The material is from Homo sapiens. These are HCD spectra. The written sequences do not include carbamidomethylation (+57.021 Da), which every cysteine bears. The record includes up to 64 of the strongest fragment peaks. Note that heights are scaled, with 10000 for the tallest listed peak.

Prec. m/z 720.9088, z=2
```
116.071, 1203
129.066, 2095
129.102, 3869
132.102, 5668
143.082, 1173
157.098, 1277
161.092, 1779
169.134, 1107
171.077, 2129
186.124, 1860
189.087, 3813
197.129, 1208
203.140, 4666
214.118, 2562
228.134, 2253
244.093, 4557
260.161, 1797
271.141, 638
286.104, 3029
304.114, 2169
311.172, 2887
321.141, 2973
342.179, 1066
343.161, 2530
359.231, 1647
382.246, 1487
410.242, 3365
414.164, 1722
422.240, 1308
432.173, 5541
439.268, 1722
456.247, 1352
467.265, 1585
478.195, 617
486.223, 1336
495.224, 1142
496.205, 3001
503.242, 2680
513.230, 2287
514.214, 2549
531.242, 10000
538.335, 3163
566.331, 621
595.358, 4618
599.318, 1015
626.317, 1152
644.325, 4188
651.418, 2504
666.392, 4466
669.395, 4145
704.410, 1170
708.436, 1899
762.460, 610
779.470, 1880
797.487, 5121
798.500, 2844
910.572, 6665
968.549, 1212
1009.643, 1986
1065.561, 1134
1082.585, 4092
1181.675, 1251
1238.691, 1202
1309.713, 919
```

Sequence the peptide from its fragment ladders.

Converting the precursor at m/z 720.9088 (2+) to neutral mass gives 1439.803 Da.

y series, reading in from the C-terminus, initial value water plus a proton (19.018):
y1 132.102: +113.084 = L/I
y2 203.140: +71.038 = A
y3 260.161: +57.021 = G
y4 359.231: +99.070 = V
y 669.395: +310.164 = residues not identified by this step
y 797.487: +128.092 = K
y 910.572: +113.085 = L/I
y 1009.643: +99.071 = V
What is left from the last y ion to MH+: 431.17 = residues not identified by this step

b series read N-terminus first; origin at a proton (1.007):
b2 189.087: +188.080 = a mass that would fit G + M, or S + T
b3 304.114: +115.027 = D
b4 432.173: +128.059 = Q
b5 531.242: +99.069 = V
b6 644.325: +113.083 = L/I
b 968.549: +324.224 = residues not identified by this step
b 1082.585: +114.036 = N
b 1309.713: +227.128 = a mass that would fit A + R, or L/I + N, or Q + V
From the last b ion to the whole peptide (MH+, less water): 113.09 = L/I

From b 968.549, y 669.395 and the neutral mass: 196.13 = a mass that would fit P + V

The steps fix [gap 188.080]DQVLK[gap 196.13]NVGAL, where a mass stands for residues that they leave open. Mass does not tell L from I, so L stands for either.

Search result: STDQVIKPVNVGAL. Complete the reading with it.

188.080 Da is ST, whose residues add up to 188.080.
196.13 Da is PV, whose residues add up to 196.121.
Calculated mass 1439.798 Da; observed 1439.803 Da.

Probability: 99%
Peak labels: {"129.066": "internal GA", "129.102": "internal VG-CO", "132.102": "y1", "157.098": "internal VG", "161.092": "a2", "169.134": "internal PV-CO", "171.077": "b2-H2O", "186.124": "internal VN-CO", "189.087": "b2", "197.129": "internal PV", "203.140": "y2", "214.118": "internal VN", "228.134": "internal QV", "244.093": "internal DQ", "260.161": "y3", "271.141": "internal NVG", "286.104": "b3-H2O", "304.114": "b3", "311.172": "internal PVN", "342.179": "internal NVGA", "343.161": "internal DQV", "359.231": "y4", "410.242": "internal PVNV", "414.164": "b4-H2O", "432.173": "b4", "439.268": "internal KPVN", "456.247": "y5-NH3", "467.265": "internal PVNVG", "513.230": "b5-H2O", "514.214": "b5-NH3", "531.242": "b5", "626.317": "b6-H2O", "644.325": "b6", "669.395": "y7", "797.487": "y8", "910.572": "y9", "968.549": "b9", "1009.643": "y10", "1065.561": "b10-NH3", "1082.585": "b10", "1309.713": "b13"}